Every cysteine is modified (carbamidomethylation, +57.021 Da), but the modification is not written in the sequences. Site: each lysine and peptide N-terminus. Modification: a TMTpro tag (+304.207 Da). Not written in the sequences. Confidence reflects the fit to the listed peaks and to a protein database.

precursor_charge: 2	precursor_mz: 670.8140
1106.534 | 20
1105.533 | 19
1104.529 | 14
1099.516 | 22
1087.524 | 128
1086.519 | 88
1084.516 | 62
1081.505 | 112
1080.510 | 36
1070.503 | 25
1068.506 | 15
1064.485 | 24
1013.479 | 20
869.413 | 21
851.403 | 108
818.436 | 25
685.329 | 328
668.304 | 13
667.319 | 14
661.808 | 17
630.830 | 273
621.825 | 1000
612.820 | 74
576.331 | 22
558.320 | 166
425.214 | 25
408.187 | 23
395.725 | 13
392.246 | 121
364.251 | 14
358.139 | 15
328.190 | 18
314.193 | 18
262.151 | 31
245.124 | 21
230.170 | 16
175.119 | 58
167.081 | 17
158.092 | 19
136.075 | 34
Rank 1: SPS[+79.9663]PYYSR, 95%
Molecular formula: C51[13C]7H87N12[15N]2O20P
Theoretical neutral mass: 1339.6134 Da
Mass error: +0.0 ppm
Share of listed intensity explained: 65%
Residues the ladder does not order: P2-S3, P4-Y5
Peak identities: immonium Y at 136.075 | y1-NH3 at 158.092 | y1 at 175.119 | y2-NH3 at 245.124 | y2 at 262.151 | a1 at 364.251 | b1 at 392.246 | y3-NH3 at 408.187 | y3 at 425.214 | b3-H3PO4 at 558.320 | p-H3PO4^2+ at 621.825 | p-H2O^2+ at 661.808 | y5-H2O at 667.319 | y5-NH3 at 668.304 | y5 at 685.329 | b5-H3PO4 at 818.436 | y7-H3PO4 at 851.403

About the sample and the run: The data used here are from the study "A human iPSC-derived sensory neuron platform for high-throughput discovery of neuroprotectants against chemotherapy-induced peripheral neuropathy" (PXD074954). The material is from Homo sapiens. Enzyme: trypsin. Acquired on Orbitrap Ascend with HCD.